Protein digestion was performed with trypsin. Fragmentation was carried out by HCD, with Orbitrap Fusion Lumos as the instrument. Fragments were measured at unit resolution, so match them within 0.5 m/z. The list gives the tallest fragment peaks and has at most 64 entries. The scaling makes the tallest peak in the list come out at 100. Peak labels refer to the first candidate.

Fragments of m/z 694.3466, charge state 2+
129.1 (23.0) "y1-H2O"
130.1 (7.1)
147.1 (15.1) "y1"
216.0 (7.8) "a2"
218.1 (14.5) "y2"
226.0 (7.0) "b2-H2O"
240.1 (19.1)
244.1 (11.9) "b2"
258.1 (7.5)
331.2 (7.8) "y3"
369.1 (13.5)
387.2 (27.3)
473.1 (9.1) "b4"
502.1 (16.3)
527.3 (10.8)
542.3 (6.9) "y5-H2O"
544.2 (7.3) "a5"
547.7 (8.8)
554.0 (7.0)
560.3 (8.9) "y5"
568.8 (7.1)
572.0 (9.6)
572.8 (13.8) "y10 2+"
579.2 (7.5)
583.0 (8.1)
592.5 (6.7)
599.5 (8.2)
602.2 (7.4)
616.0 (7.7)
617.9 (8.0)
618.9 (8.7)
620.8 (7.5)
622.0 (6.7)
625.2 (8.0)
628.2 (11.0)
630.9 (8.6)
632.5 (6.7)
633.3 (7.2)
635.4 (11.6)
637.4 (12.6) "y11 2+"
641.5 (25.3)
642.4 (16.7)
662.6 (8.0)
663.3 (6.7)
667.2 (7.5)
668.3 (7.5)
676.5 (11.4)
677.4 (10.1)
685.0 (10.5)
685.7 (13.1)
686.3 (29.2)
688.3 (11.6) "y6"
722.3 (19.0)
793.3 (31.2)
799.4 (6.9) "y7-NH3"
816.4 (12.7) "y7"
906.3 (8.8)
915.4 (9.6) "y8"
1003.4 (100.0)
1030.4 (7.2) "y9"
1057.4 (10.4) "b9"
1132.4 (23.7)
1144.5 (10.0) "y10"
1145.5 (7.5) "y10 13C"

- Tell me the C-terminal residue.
  Lysine, written K.

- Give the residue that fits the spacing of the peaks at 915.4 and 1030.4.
  The gap comes to 115.0. The residue that fits is aspartate (D), residue mass 115.0.

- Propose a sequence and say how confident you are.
  NENDVQKNDIAK, 99%

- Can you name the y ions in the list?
  y1, y2, y3, y5, y6, y7, y8, y9, y10 and y11.